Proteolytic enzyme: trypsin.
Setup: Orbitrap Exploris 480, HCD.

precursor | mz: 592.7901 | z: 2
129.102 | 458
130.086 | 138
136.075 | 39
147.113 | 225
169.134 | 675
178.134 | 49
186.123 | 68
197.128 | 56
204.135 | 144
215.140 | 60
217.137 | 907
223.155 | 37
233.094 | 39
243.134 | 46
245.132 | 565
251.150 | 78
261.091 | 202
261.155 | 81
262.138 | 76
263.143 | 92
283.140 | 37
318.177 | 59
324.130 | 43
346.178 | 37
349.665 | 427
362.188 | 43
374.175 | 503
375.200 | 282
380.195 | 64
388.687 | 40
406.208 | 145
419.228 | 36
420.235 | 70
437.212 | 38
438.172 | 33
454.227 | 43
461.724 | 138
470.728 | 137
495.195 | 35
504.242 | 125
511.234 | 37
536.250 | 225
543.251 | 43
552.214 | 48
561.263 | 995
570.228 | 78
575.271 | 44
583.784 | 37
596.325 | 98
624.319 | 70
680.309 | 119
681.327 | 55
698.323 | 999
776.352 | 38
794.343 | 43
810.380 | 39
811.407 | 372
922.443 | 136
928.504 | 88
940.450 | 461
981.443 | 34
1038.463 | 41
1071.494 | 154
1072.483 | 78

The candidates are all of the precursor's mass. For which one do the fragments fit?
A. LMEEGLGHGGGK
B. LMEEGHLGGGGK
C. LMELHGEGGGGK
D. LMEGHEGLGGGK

C; LMELHGEGGGGK.

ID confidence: 99%
Peaks accounted for: 129.10 y1-H2O, 130.09 y1-NH3, 147.11 y1, 186.12 y2-H2O, 204.14 y2, 215.14 EL-CO internal, 217.14 a2, 223.16 LH-CO internal, 233.09 ME-CO internal, 243.13 EL internal, 245.13 b2, 251.15 LH internal, 261.09 ME internal, 261.16 y3, 318.18 y4, 324.13 HGE internal, 346.18 a3, 349.67 y8++, 374.18 b3, 375.20 y5, 380.20 ELH internal, 406.21 y9++, 437.21 ELHG internal, 461.72 y10-H2O++, 470.73 y10++, 504.24 y6, 511.23 MELH internal, 536.25 y11++, 543.25 y7-H2O, 561.26 y7, 583.78 parent-H2O++, 596.33 a5, 624.32 b5, 680.31 y8-H2O, 698.32 y8, 810.38 b7, 811.41 y9, 922.44 y10-H2O, 940.45 y10, 981.44 b10, 1038.46 b11, 1071.49 y11